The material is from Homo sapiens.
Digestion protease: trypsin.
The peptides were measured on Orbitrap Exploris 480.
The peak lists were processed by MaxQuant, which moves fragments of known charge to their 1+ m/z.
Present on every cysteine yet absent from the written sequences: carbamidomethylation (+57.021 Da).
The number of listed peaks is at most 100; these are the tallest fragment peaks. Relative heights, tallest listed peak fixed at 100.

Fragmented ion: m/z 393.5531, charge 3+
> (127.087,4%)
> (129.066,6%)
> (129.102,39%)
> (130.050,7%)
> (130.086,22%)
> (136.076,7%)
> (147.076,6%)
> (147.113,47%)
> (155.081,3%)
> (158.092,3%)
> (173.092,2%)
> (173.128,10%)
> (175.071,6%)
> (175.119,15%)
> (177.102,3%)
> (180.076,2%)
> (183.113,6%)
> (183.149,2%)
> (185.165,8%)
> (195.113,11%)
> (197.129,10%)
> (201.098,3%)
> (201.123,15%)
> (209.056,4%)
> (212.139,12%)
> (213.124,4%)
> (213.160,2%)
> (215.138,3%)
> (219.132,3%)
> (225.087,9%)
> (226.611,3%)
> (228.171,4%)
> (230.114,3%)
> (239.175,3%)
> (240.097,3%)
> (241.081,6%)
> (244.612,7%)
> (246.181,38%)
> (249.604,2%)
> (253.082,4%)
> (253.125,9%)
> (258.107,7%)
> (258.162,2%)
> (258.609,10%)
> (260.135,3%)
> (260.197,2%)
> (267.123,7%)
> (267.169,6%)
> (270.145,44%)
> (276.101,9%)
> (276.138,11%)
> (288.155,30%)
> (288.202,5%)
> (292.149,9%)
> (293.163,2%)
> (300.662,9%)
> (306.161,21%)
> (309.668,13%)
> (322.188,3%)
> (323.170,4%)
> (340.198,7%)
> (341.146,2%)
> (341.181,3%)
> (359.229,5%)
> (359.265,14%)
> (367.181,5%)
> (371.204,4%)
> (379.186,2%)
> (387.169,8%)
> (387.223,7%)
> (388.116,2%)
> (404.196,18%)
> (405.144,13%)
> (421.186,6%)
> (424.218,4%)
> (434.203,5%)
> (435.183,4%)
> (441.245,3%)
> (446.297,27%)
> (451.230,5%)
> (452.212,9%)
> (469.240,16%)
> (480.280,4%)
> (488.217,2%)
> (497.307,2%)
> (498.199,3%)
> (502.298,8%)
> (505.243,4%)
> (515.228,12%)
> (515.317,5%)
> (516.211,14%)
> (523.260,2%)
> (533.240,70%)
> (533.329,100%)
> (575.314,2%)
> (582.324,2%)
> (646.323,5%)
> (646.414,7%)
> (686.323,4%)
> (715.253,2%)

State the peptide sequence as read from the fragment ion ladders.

The neutral mass of the precursor (m/z 393.5531, 3+) is 1177.637 Da.

y ladder from the C-terminus, baseline water + proton = 19.018:
y1 147.113: +128.095 = K
y2 246.181: +99.068 = V
y3 359.265: +113.084 = L/I
y4 446.297: +87.032 = S
y5 533.329: +87.032 = S
y6 646.414: +113.085 = L/I
The last y ion falls 532.23 short of MH+, which corresponds to a gap that this step does not resolve

From a start of one proton (1.007), the b ions read from the N-terminal end:
b2 276.138: +275.131 = perhaps F + Q, or K + M(+15.99) (order unknown)
b3 404.196: +128.058 = Q
b4 533.240: +129.044 = E
b5 646.323: +113.083 = L/I

That gives [gap 275.131]QELSSLVK; these steps do not settle the rest. Read L as L or I.

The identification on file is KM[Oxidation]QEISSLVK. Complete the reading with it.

275.131: KM[Oxidation], 275.130 by calculation
The peptide's calculated mass is 1177.638 Da.

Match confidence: 0.99
Peaks accounted for: 129.10 [y1-H2O], 130.09 [y1-NH3], 147.08 [int SS-CO], 147.11 [y1], 173.13 [int IS-CO], 175.07 [int SS], 183.11 [int IS-H2O], 185.17 [int LV-CO], 201.12 [int IS], 212.14 [b2-CH4SO], 213.16 [int LV], 215.14 [y4-NH3++], 228.17 [y2-H2O], 230.11 [int QE-CO], 240.10 [int QE-H2O], 246.18 [y2], 258.11 [int QE], 258.16 [y5-H2O++], 258.61 [b4-NH3++], 267.12 [b4++], 267.17 [y5++], 270.15 [int ISS-H2O], 276.10 [int M[Oxidation]Q], 276.14 [b2], 288.16 [int ISS], 340.20 [b3-CH4SO], 359.27 [y3], 367.18 [b6++], 387.17 [b3-NH3], 387.22 [int SSLV], 404.20 [b3], 405.14 [int M[Oxidation]QE], 446.30 [y4], 469.24 [b4-CH4SO], 505.24 [a4], 515.23 [b4-H2O], 515.32 [y5-H2O], 516.21 [b4-NH3], 533.24 [b4], 533.33 [y5], 582.32 [b5-CH4SO], 646.32 [b5], 646.41 [y6]